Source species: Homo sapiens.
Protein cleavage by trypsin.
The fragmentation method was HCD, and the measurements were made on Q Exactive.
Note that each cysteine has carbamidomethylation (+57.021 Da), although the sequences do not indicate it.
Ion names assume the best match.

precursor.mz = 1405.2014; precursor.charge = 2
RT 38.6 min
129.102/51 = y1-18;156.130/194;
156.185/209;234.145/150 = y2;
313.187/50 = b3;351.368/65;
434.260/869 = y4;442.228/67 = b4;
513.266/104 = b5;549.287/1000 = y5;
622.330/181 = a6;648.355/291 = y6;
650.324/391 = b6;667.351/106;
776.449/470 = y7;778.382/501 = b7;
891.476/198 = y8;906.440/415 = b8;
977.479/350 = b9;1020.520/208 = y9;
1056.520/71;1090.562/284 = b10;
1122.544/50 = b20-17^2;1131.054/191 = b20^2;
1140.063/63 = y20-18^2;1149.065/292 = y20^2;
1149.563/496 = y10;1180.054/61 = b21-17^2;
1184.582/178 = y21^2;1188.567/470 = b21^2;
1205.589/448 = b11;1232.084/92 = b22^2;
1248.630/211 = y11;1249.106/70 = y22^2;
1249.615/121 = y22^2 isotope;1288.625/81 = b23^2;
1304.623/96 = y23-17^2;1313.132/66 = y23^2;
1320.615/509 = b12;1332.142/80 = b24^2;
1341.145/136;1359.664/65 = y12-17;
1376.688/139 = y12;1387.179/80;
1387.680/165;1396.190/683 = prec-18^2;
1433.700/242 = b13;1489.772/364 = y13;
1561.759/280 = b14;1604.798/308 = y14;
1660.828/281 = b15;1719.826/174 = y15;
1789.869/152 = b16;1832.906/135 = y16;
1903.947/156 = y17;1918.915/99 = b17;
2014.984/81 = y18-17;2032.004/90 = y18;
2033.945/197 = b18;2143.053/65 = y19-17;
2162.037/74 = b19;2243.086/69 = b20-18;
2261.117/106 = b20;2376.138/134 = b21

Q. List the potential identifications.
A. ALQEAHQQALDDLQVEEDKVN(+0.98)SLSK [99%]

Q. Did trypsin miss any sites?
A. missed=1; after K19.

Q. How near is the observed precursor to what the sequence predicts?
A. The calculated m/z is 1405.1961, so the error is +3.7 ppm.

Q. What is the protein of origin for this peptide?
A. Myosin-6 (MYH6, P13533), residues 1000 to 1024.

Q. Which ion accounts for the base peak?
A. The m/z 549.287 peak is y5, meaning the last 5 residues (NSLSK), charge 1+.